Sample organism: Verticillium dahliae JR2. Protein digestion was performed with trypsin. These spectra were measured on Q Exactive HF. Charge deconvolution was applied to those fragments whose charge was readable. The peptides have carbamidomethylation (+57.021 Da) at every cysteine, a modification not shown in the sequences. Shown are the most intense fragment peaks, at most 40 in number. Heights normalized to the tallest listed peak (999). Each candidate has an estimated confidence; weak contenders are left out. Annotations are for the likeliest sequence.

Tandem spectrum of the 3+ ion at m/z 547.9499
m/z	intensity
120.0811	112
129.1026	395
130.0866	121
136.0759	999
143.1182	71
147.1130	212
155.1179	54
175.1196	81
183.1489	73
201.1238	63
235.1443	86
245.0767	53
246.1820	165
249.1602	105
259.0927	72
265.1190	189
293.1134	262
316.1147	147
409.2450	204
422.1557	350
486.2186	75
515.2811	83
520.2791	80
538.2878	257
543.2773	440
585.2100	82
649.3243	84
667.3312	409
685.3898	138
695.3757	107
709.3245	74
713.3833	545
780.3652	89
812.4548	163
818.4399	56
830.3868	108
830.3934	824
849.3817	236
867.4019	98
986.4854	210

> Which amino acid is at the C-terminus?
Lysine [K].

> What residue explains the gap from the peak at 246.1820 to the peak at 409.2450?
The match is tyrosine (Y): gap 163.0630, residue mass 163.0633.

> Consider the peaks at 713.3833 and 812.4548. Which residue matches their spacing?
Taking the difference yields 99.0715, in agreement with valine (V), residue mass 99.0684.

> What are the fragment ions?
147.11 = y1, 246.18 = y2, 409.25 = y3, 538.29 = y4, 667.33 = y5, 830.39 = y6, 986.49 = y8, 543.28 = b5, 713.38 = b7, 812.45 = b8, 129.10 = y1-H2O, 130.09 = y1-NH3, 520.28 = y4-H2O, 649.32 = y5-H2O, 695.38 = b7-H2O, 515.28 = a5, 685.39 = a7, 245.08 = internal DE, 259.09 = internal EE, 265.12 = internal YE-CO, 293.11 = internal YE, 316.11 = internal DEA, 422.16 = internal YEE, 136.08 = imm Y

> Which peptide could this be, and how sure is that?
KVDEALGVYEEYVK, almost certain

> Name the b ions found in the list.
b5, b7 and b8.